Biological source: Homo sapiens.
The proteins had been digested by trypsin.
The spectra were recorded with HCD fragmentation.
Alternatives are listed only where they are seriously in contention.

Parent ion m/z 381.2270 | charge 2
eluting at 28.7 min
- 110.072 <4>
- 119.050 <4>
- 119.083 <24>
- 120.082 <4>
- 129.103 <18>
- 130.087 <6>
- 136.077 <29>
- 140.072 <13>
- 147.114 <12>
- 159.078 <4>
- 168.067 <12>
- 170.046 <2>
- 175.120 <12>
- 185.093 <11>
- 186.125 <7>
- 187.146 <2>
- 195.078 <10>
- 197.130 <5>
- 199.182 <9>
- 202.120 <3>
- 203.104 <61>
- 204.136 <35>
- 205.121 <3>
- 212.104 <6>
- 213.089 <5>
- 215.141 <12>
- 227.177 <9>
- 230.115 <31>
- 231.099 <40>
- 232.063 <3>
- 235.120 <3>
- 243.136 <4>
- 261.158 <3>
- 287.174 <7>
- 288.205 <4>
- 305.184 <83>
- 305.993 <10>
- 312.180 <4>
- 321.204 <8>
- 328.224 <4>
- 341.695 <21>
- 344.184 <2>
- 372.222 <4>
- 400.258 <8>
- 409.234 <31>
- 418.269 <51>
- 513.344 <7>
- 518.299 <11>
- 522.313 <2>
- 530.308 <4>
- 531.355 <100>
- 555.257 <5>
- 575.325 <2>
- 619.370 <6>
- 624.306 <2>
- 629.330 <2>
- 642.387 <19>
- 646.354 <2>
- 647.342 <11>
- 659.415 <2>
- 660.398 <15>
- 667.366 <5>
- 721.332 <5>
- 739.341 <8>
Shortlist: {"TQ(deam)ILTGK": "99%"}
Calculated mass: 760.4331 Da
Matched intensity: 62%
Measured neutral mass: 760.439 Da
Order taken from the database: none
Marked peaks:
y5	531.355
y3	305.184
a2	203.104
y4	418.269
b2	231.099
y2	204.136
y6-H2O	642.387
y1-H2O	129.103
y6	660.398
y1	147.114
int LT	215.141
int IL	227.177
int IL-CO	199.182
y4-H2O	400.258
y5-H2O	513.344
y3-H2O	287.174
y2-H2O	186.125
y1-NH3	130.087
b2-H2O	213.089
int LT-H2O	197.130
int Q(deam)I	243.136
int TG	159.078
int ILT	328.224
parent-H2O²⁺	372.222
int LT-CO	187.146
b3	344.184